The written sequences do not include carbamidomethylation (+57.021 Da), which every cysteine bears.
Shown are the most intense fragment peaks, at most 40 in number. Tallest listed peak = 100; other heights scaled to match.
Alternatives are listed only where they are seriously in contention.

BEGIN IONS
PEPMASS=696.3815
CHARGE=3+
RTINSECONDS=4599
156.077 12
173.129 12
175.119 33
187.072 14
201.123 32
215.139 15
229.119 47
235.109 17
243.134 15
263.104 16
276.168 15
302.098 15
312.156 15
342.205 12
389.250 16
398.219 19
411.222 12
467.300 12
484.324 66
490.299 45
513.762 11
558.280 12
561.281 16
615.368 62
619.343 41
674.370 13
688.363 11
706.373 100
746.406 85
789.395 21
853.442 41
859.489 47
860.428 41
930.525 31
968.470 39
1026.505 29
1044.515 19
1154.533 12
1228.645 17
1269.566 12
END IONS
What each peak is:
- y1 +R, 175.119
- y4 +PIV, 484.324
- y5 +M, 615.368
- y6 +M, 746.406
- y7 +L, 859.489
- y8 +A, 930.525
- b3 +FIH, 398.219
- b4 +Y, 561.281
- b5 +I, 674.370
- b6 +D, 789.395
- b7 +A, 860.428
- b9 +PS, 1044.515
- b11 +LA, 1228.645
- y4-NH3, 467.300
- b9-H2O, 1026.505
- b9-H2O^2+, 513.762
- internal-SL-CO, 173.129
- internal-DA, 187.072
- internal-SL, 201.123
Candidate peptides: {"FIHYIDAPSLALMMPIVR": "99%"}
Molecular formula: C98H155N23O23S2
Calculated mass: 2086.1108 Da
Error: +5.7 ppm
Intensity explained: 53%
Cleavages seen: 12 of 17
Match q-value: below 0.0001
Likely interfering peptide: VEIESLFDGEDFSETLTR (3+), giving b2 229.119, y2 276.168, b3 342.205, y3 389.250, y4 490.299, b5 558.280, y5 619.343, y6 706.373, y7 853.442, y8 968.470, y10 1154.533, y11 1269.566

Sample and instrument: The digestion used trypsin. Peptides were fragmented with HCD.